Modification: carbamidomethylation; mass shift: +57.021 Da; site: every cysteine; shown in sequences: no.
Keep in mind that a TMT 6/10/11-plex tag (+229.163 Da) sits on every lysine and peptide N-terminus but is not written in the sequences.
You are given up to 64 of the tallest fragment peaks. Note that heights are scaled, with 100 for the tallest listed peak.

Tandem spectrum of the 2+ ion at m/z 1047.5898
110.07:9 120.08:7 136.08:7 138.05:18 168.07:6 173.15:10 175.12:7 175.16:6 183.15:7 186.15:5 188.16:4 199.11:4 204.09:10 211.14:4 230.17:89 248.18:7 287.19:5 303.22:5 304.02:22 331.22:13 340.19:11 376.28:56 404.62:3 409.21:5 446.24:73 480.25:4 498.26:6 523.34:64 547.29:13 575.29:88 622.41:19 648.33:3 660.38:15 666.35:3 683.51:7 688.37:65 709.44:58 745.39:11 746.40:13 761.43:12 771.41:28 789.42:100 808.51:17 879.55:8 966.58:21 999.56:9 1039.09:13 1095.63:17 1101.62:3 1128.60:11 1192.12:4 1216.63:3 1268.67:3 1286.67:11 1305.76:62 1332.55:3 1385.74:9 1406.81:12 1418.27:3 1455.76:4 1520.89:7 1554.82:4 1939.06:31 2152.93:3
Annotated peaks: 376.28 = y1 +K; 523.34 = y2 +F; 622.41 = y3 +V; 709.44 = y4 +S; 808.51 = y5 +V; 879.55 = y6 +A; 966.58 = y7 +S; 1095.63 = y8 +E; 1305.76 = y10 +PI; 1406.81 = y11 +T; 331.22 = b1 +T; 446.24 = b2 +D; 575.29 = b3 +E; 688.37 = b4 +L; 789.42 = b5 +T; 999.56 = b7 +PI; 1128.60 = b8 +E; 1286.67 = b10 +SA; 1385.74 = b11 +V; 771.41 = b5-H2O; 1268.67 = b10-H2O; 303.22 = a1; 547.29 = a3; 660.38 = a4; 761.43 = a5; 183.15 = int PI-CO; 199.11 = int TP; 211.14 = int PI; 340.19 = int PIE; 498.26 = int PIESA; 120.08 = immonium F; 230.17 = cleaved tag
Assignment: TDELTPIESAVSVFK
Estimated probability: 0.99
Modified residues: only the fixed ones
Formula: C89[13C]8H158N18[15N]2O30
Calculated mass: 2093.1662 Da
Precursor mass error: -0.5 ppm
Bond coverage: 13 of 14
Taxon: Homo sapiens
Observed mass: 2093.165 Da
Order taken from the database: P6-I7

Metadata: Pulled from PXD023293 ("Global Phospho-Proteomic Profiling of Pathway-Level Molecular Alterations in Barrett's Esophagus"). The sample originates from Homo sapiens. Recorded for this sample: material: esophageal biopsy; multiplexed: Barrett's esophagus, paired adjacent normal and non-Barrett's control biopsies. The peptides result from digestion with trypsin. The mass spectrometer used for acquisition was Q Exactive HF-X. Processing: isotope clusters collapsed and converted to charge 1; other peaks left as measured.